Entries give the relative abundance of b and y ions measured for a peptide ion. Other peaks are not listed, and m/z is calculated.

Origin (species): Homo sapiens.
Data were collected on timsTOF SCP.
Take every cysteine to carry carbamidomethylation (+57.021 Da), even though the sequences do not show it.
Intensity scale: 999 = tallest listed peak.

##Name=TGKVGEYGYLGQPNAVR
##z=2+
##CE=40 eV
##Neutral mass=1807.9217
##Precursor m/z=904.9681
MZ | I | ion
386.240 | 375 | b4
735.367 | 54 | b7
741.400 | 999 | y7
854.484 | 54 | y8
1237.632 | 54 | y11

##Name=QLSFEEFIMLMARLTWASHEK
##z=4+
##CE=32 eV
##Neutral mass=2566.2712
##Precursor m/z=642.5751
MZ | I | ion
276.155 | 753 | y2
413.214 | 653 | y3
486.251 | 776 | y8 2+
599.820 | 999 | y10 2+
605.293 | 607 | b5
665.340 | 384 | y11 2+
721.882 | 630 | y12 2+
734.336 | 546 | b6
787.403 | 584 | y13 2+

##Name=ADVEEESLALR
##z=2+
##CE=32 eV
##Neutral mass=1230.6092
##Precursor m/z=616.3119
MZ | I | ion
286.140 | 457 | b3
359.240 | 560 | y3
415.182 | 303 | b4
472.324 | 226 | y4
544.225 | 380 | b5
559.356 | 999 | y5
673.268 | 285 | b6
688.399 | 588 | y6
760.300 | 448 | b7
817.441 | 750 | y7
946.484 | 452 | y8
1045.552 | 344 | y9

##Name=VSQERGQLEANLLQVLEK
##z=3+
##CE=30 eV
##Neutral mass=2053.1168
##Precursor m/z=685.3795
MZ | I | ion
276.155 | 480 | y2
389.239 | 485 | y3
393.199 | 490 | b7 2+
421.771 | 475 | y7 2+
449.741 | 490 | b8 2+
478.792 | 588 | y8 2+
488.308 | 54 | y4
514.262 | 653 | b9 2+
549.781 | 331 | b10 2+
606.802 | 539 | b11 2+
616.366 | 386 | y5
663.344 | 999 | b12 2+
729.451 | 623 | y6
783.915 | 757 | b14 2+
785.390 | 381 | b7
833.450 | 628 | b15 2+
842.535 | 321 | y7
870.486 | 445 | y15 2+
898.474 | 153 | b8
934.515 | 549 | y16 2+
956.578 | 321 | y8
978.031 | 569 | y17 2+
1027.615 | 237 | y9
1098.554 | 297 | b10
1212.597 | 262 | b11

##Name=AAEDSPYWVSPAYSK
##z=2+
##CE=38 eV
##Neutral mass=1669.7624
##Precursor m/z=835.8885
MZ | I | ion
272.124 | 353 | b3
387.151 | 676 | b4
397.208 | 597 | y3
474.183 | 999 | b5
565.298 | 737 | y5
571.236 | 944 | b6
652.330 | 999 | y6
734.299 | 274 | b7
751.398 | 993 | y7
920.378 | 347 | b8
937.478 | 719 | y8
1019.447 | 286 | b9
1100.541 | 542 | y9
1106.479 | 323 | b10
1197.594 | 305 | y10
1274.569 | 548 | b12
1284.626 | 292 | y11
1399.653 | 165 | y12

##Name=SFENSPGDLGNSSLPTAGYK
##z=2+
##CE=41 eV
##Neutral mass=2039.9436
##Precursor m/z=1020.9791
MZ | I | ion
364.150 | 789 | b3
367.198 | 280 | y3
438.235 | 999 | y4
565.225 | 561 | b5
636.335 | 596 | y6
749.419 | 683 | y7
836.451 | 771 | y8
923.483 | 491 | y9
947.411 | 307 | b9
1094.548 | 79 | y11

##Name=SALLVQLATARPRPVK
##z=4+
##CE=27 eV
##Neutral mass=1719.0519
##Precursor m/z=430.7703
MZ | I | ion
272.160 | 387 | b3
343.234 | 462 | y3
385.245 | 768 | b4
412.267 | 639 | y7 2+
462.791 | 473 | y8 2+
498.309 | 548 | y9 2+
554.851 | 999 | y10 2+
596.388 | 559 | y5
611.369 | 779 | b12 2+
618.880 | 655 | y11 2+
668.415 | 902 | y12 2+
724.957 | 827 | y13 2+
796.493 | 48 | b8

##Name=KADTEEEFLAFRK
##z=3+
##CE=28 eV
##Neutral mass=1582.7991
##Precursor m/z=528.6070
MZ | I | ion
273.132 | 204 | b5 2+
303.214 | 157 | y2
315.166 | 116 | b3
317.705 | 368 | y5 2+
391.240 | 161 | y6 2+
402.175 | 115 | b7 2+
416.214 | 131 | b4
450.282 | 293 | y3
455.761 | 256 | y7 2+
520.282 | 118 | y8 2+
521.319 | 999 | y4
545.257 | 264 | b5
634.404 | 821 | y5
635.327 | 151 | y10 2+
674.299 | 394 | b6
692.841 | 194 | y11 2+
719.354 | 151 | b12 2+
728.359 | 221 | y12 2+
781.472 | 184 | y6
803.342 | 295 | b7
910.515 | 53 | y7
950.410 | 253 | b8
1039.557 | 80 | y8
1063.494 | 148 | b9
1168.600 | 68 | y9

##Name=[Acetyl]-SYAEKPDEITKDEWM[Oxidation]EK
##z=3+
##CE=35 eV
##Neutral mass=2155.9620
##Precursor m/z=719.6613
MZ | I | ion
276.155 | 707 | y2
293.113 | 428 | b2
364.150 | 619 | b3
423.191 | 625 | y3
491.221 | 714 | y7 2+
493.193 | 666 | b4
541.745 | 741 | y8 2+
588.775 | 945 | b10 2+
609.270 | 462 | y4
652.822 | 449 | b11 2+
662.808 | 530 | y10 2+
720.322 | 999 | y11 2+
768.848 | 619 | y12 2+
774.857 | 619 | b13 2+
832.895 | 523 | y13 2+
833.368 | 619 | b7
853.340 | 170 | y6
897.417 | 320 | y14 2+
932.935 | 870 | y15 2+
941.414 | 435 | b15 2+
962.410 | 333 | b8
981.435 | 550 | y7
1075.494 | 462 | b9
1082.482 | 550 | y8

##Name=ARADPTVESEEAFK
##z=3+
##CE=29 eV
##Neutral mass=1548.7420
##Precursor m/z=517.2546
MZ | I | ion
294.181 | 439 | y2
414.210 | 999 | b4
464.230 | 536 | b9 2+
494.261 | 361 | y4
511.262 | 523 | b5
612.310 | 650 | b6
623.304 | 451 | y5
710.336 | 301 | y6
711.378 | 470 | b7
839.378 | 325 | y7
938.447 | 470 | y8

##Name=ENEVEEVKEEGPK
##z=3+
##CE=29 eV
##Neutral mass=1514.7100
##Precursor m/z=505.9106
MZ | I | ion
301.187 | 195 | y3
344.187 | 374 | y6 2+
393.721 | 374 | y7 2+
430.230 | 350 | y4
458.243 | 350 | y8 2+
472.204 | 282 | b4
522.764 | 680 | y9 2+
559.272 | 999 | y5
572.298 | 319 | y10 2+
636.820 | 227 | y11 2+
685.310 | 406 | b12 2+
687.367 | 727 | y6
693.841 | 240 | y12 2+
730.289 | 306 | b6
786.436 | 403 | y7
829.357 | 198 | b7
915.478 | 240 | y8
1044.521 | 150 | y9
1143.589 | 103 | y10